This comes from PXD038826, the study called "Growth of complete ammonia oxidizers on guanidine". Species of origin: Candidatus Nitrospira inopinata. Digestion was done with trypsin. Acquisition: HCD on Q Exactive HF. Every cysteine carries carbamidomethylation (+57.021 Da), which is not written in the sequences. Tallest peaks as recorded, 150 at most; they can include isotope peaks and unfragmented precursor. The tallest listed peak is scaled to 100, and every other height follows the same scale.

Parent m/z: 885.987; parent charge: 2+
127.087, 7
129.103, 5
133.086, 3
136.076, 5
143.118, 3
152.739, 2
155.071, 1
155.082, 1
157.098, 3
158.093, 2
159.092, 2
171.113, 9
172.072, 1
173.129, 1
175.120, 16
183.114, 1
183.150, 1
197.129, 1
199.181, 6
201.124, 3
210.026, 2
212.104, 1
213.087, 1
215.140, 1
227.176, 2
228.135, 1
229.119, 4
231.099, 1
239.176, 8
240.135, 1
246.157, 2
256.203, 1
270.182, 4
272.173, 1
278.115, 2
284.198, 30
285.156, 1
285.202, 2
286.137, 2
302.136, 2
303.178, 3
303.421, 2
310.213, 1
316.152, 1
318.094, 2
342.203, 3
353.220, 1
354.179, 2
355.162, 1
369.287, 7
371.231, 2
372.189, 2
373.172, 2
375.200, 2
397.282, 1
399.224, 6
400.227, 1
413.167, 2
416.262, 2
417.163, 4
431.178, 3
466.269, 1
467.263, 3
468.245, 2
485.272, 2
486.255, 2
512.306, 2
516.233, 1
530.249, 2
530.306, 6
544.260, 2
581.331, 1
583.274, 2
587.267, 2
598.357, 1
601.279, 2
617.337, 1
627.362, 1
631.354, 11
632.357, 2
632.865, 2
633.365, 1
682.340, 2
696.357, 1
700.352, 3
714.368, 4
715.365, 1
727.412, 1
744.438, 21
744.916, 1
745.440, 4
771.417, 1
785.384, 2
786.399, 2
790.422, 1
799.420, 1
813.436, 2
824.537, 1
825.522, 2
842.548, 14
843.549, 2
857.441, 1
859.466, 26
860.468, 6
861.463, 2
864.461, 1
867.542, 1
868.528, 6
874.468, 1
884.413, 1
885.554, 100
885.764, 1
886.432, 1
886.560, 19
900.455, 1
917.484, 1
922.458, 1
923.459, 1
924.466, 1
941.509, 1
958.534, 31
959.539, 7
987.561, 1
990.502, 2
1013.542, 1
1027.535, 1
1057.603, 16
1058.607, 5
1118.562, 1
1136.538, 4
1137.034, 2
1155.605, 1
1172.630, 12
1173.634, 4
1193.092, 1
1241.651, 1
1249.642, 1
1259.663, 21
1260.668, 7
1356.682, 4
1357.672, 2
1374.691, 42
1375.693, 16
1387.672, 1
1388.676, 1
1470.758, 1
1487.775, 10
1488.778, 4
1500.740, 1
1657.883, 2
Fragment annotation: 175.120 -> y1 +R, 303.178 -> y2 +Q, 416.262 -> y3 +L, 530.306 -> y4 +N, 631.354 -> y5 +T, 744.438 -> y6 +L, 859.466 -> y7 +D, 958.534 -> y8 +V, 1057.603 -> y9 +V, 1172.630 -> y10 +D, 1259.663 -> y11 +S, 1374.691 -> y12 +D, 1487.775 -> y13 +I, 1657.883 -> y15 +GL, 171.113 -> b2 +IG, 284.198 -> b3 +L, 397.282 -> b4 +I, 512.306 -> b5 +D, 714.368 -> b7 +SD, 813.436 -> b8 +V, 1027.535 -> b10 +VD, 158.093 -> y1-NH3, 727.412 -> y6-NH3, 941.509 -> y8-NH3, 1155.605 -> y10-NH3, 1356.682 -> y12-H2O, 1470.758 -> y13-NH3, 581.331 -> b6-H2O, 696.357 -> b7-H2O, 143.118 -> a2, 256.203 -> a3, 369.287 -> a4, 197.129 -> int(LT-H2O), 199.181 -> int(LI-CO), 201.124 -> int(ID-CO), 215.140 -> int(LT), 227.176 -> int(LI), 228.135 -> int(NL), 229.119 -> int(ID), 302.136 -> int(SDV), 316.152 -> int(IDS), 318.094 -> int(DSD), 342.203 -> int(LID), 399.224 -> int(GLID), 417.163 -> int(DSDV), 431.178 -> int(IDSD), 285.202 -> b3 13C, 400.227 -> int(GLID) 13C, 632.357 -> y5 13C, 633.365 -> y5 13C2, 715.365 -> b7 13C, 745.440 -> y6 13C, 860.468 -> y7 13C, 959.539 -> y8 13C, 1058.607 -> y9 13C, 1173.634 -> y10 13C, 1260.668 -> y11 13C, 1375.693 -> y12 13C, 1488.778 -> y13 13C
What it could be:
1) IGLIDSDVVDLTNLQR (confident, 99%)
Elemental formula: C76H131N21O27; Intensity explained: 57%; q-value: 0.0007; Species: Candidatus Nitrospira; Measured neutral mass: 1769.959 Da